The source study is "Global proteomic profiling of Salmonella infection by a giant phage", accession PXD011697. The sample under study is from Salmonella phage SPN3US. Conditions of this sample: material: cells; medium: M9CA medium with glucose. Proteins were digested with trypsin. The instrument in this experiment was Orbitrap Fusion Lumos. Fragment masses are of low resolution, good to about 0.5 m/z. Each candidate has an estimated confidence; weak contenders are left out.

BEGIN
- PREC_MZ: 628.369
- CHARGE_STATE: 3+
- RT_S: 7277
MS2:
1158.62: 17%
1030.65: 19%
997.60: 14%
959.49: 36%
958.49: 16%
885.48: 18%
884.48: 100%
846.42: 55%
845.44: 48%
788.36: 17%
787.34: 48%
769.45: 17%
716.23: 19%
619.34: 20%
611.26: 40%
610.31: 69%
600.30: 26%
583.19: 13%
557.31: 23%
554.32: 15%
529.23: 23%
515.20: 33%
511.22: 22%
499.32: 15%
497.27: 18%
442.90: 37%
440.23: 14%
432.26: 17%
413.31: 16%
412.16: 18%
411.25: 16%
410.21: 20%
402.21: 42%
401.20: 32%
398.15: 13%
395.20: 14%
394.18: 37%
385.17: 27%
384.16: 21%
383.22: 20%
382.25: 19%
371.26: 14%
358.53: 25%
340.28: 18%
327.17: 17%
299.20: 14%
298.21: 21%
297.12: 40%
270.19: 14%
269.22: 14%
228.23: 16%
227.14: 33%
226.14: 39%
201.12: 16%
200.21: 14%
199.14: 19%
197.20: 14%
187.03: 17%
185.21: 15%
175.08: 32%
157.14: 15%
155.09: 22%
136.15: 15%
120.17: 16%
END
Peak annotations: y4 at 432.26; y8 at 884.48; y8++ at 442.90; y9 +L at 997.60; y9++ at 499.32; b7 at 716.23; y7++ or b8++ at 394.18; y7-H2O or b8-H2O at 769.45; y7 or b8 at 787.34; y8 isotope at 885.48
Leading candidate: M[+15.9949]TSLPVAAVLPELLTALK
Posterior probability: 0.90
Alternative assignments: none
Monoisotopic mass: 1882.0849 Da
Observed mass: 1882.085 Da
Order taken from the database: M1-A7, A8-V9, P11-L14, T15-K18